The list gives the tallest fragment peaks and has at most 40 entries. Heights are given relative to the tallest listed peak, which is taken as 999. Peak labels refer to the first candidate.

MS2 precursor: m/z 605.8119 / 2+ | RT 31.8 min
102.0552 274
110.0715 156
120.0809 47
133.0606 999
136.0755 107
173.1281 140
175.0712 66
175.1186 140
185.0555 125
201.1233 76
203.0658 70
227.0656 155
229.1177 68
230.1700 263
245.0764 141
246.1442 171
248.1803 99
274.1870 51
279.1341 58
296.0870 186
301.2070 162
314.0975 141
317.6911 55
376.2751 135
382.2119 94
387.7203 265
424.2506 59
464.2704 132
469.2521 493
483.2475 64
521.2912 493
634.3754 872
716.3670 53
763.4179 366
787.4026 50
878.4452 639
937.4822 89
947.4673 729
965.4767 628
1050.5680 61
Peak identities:
133.06,y1
246.14,y2
301.21,b1
464.27,b2
521.29,b3
634.38,b4
763.42,b5
878.45,b6
965.48,b7
229.12,y2-17
947.47,b7-18
937.48,a7
173.13,internal-SI-28
175.07,internal-DS-28
185.06,internal-DS-18
201.12,internal-SI
203.07,internal-DS
227.07,internal-ED-18
245.08,internal-ED
102.06,E immonium
136.08,Y immonium
230.17,cleaved tag
Peptide matches:
1. (tmt)-AYGLEDSIN (99%)
Molecular formula: C50[13C]4H84N11[15N]O19; Theoretical neutral mass: 1209.6080 Da; Error: +1.0 ppm; Bonds covered: 8 of 8; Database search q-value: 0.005; Specificity: one end was not made by the enzyme

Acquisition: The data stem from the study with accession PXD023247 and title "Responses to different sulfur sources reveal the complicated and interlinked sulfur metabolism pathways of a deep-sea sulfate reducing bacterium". Sample origin: Oceanidesulfovibrio marinus. Enzyme: trypsin. Which instrument and fragmentation? Q Exactive Plus and HCD.